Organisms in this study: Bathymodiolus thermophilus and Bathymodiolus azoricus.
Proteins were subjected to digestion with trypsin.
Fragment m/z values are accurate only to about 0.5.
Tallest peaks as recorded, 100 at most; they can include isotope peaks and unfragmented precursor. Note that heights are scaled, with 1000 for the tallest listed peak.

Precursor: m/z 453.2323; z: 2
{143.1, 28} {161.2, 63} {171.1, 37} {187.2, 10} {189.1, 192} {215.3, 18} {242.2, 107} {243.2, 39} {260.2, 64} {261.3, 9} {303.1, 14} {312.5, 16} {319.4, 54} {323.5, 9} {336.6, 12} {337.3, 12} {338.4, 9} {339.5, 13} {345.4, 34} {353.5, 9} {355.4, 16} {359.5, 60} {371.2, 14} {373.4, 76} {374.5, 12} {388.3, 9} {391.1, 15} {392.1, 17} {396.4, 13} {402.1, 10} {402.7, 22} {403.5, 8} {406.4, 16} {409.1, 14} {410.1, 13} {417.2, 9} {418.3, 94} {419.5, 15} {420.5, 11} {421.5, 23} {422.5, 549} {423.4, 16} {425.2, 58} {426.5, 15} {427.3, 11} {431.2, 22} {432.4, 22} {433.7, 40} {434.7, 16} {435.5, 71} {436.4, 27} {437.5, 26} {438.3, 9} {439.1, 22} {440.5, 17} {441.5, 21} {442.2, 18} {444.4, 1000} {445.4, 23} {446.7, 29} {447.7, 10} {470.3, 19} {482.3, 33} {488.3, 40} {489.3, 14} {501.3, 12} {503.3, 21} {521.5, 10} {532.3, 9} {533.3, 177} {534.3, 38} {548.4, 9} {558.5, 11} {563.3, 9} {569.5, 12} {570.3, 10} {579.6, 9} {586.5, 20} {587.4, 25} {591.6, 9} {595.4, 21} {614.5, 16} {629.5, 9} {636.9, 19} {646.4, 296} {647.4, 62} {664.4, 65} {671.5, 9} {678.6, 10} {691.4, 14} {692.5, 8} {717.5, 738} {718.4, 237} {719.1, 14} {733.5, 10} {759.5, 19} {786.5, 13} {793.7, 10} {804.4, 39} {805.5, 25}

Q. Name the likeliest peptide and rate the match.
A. TSALDVGDK
Probability: 0.99

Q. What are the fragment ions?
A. 161.2 a_2, 171.1 b_2-H2O, 189.1 b_2, 242.2 b_3-H2O, 260.2 b_3, 373.4 b_4, 374.5 b_4 isotope, 402.7 y_8++, 418.3 y_4, 419.5 y_4 isotope, 444.4 precursor-H2O++, 488.3 b_5, 489.3 b_5 isotope, 533.3 y_5, 534.3 y_5 isotope, 587.4 b_6, 646.4 y_6, 647.4 y_6 isotope, 717.5 y_7, 718.4 y_7 isotope, 804.4 y_8, 805.5 y_8 isotope

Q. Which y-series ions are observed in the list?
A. y4, y5, y6, y7 and y8.